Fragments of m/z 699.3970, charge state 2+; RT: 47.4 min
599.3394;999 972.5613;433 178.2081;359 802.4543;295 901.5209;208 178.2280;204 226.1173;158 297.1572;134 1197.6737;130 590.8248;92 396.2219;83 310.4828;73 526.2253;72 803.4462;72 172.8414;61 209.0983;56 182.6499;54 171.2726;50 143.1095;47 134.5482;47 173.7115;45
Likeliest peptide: LSPQAVNSIAK[GG]R - 90%
Mods: a diglycine remnant of ubiquitin on K11
Molecular formula: C59H104N20O19
Theoretical neutral mass: 1396.7787 Da
Precursor error: +0.6 ppm
Intensity explained: 69%
Taxon: Homo sapiens
Observed mass: 1396.779 Da
Peak annotations: 802.4543 y6+, 901.5209 y7+, 972.5613 y8+, 1197.6737 y10+, 599.3394 y10++, 590.8248 y10-NH3++, 226.1173 internal-PQ, 297.1572 internal-PQA, 396.2219 internal-PQAV

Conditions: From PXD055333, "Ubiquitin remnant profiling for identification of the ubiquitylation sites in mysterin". Species of origin: Homo sapiens. Sample conditions: strain: HEK293T; material: cells; genotype: mysterin RING finger mutant (H4014N) overexpression; extract: K-ε-GG ubiquitin remnant peptide enrichment. Digestion protease: trypsin. Recorded with HCD fragmentation (instrument: Orbitrap Fusion Lumos).